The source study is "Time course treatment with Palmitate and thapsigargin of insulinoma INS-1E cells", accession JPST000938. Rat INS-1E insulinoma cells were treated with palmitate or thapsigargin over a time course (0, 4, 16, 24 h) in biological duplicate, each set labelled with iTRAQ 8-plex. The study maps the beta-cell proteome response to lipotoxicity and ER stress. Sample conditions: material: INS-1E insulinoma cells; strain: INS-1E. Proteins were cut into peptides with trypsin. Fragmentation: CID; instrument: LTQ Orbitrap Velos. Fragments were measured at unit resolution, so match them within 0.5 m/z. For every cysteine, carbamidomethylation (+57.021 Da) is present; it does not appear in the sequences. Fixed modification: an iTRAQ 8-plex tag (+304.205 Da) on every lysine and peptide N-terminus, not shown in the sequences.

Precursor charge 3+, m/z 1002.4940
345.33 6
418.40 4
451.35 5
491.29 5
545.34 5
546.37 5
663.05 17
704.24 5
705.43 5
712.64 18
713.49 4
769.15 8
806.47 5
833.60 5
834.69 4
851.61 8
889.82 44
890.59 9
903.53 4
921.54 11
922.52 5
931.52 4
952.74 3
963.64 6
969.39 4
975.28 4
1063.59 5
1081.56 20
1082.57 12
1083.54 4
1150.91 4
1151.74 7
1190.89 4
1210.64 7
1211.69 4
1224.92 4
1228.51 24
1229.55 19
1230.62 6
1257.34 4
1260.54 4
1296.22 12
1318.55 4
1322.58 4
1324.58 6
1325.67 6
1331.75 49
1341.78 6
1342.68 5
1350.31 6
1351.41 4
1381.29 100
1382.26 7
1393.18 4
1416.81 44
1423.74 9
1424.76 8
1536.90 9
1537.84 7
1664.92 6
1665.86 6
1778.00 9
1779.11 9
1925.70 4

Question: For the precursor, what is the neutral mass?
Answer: (m/z − 1.00728) × 3 = 3004.460 Da.

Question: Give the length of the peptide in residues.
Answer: Length: 23 residues.

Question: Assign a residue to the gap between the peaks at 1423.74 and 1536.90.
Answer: The observed gap, 113.16, agrees with the residue mass of leucine or isoleucine (L/I), 113.08.

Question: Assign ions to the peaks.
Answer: 345.33 y3 +VAR; 545.34 y5 +EA; 705.43 y6 +C; 806.47 y7 +T; 921.54 y8 +D; 1081.56 y9 +C; 1228.51 y10 +F; 1341.78 y11 +I; 418.40 b1 +L; 851.61 b5; 952.74 b6 +T; 1423.74 b10; 712.64 b10^2; 1536.90 b11 +L; 769.15 b11^2; 1664.92 b12 +Q; 1778.00 b13 +I; 889.82 b13^2; 903.53 y8-18; 1210.64 y10-18; 663.05 b9^2 or y11-17^2; 922.52 y8 iso1; 1082.57 y9 iso1; 1211.69 y10-18 iso1; 1229.55 y10 iso1; 1342.68 y11 iso1; 1424.76 b10 iso1; 1537.84 b11 iso1; 1665.86 b12 iso1; 1779.11 b13 iso1

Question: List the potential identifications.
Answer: LQTGFTENEVLQIFCDTCEAVAR
P(correct): 0.99

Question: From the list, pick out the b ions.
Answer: b1, b5, b6, b10, b11, b12 and b13.

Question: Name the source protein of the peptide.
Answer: AP2-associated protein kinase 1 (Aak1, P0C1X8, Rattus norvegicus), residues 142 to 164.

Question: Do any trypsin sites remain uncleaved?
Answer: No.